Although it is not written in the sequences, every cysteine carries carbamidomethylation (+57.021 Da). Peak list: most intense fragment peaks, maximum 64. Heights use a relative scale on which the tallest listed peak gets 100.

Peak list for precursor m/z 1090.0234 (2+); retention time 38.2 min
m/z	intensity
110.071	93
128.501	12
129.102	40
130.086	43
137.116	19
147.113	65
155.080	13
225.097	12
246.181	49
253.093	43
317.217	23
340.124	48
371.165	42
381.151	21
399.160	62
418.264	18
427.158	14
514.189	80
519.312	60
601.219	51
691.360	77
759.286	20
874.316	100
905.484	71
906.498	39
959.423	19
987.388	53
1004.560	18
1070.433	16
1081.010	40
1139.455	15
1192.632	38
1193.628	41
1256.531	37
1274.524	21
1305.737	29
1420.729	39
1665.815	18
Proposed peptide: SSSHDSGTDITSVTLGDTTAVK
Certainty: 0.99
PTMs: none
Error: +1.6 ppm
Matched intensity: 91%
Cleavages seen: 14 of 21
Observed mass: 2178.032 Da
Residues the ladder does not order: S1-H4, G7-T8, T11-S12, T14-L15, G16-D17
Assignments:
m/z 110.071: Imm-H
m/z 129.102: y1-H2O
m/z 130.086: y1-NH3
m/z 147.113: y1
m/z 225.097: int. SH
m/z 246.181: y2
m/z 253.093: int. HD
m/z 317.217: y3
m/z 340.124: int. SHD
m/z 371.165: a4
m/z 381.151: b4-H2O
m/z 399.160: b4
m/z 418.264: y4
m/z 427.158: int. SSHD
m/z 514.189: b5
m/z 519.312: y5
m/z 601.219: b6
m/z 691.360: y7
m/z 759.286: b8
m/z 874.316: b9
m/z 905.484: y9
m/z 987.388: b10
m/z 1004.560: y10
m/z 1070.433: b11-H2O
m/z 1081.010: prec-H2O^2+
m/z 1192.632: y12
m/z 1193.628: y12 M+1
m/z 1256.531: b13-H2O
m/z 1274.524: b13
m/z 1305.737: y13
m/z 1420.729: y14

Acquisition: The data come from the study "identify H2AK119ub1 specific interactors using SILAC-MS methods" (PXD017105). The sample was sourced from Homo sapiens. Conditions of this sample: strain: HEK293T; material: nuclear extract pull-down; extract: mononucleosome pull-down, in-gel digest; bait: H2AK119ub1 mononucleosome and unmodified H2A mononucleosome mixed. Digested with trypsin. The instrument in this experiment was Q Exactive; ions were fragmented by HCD.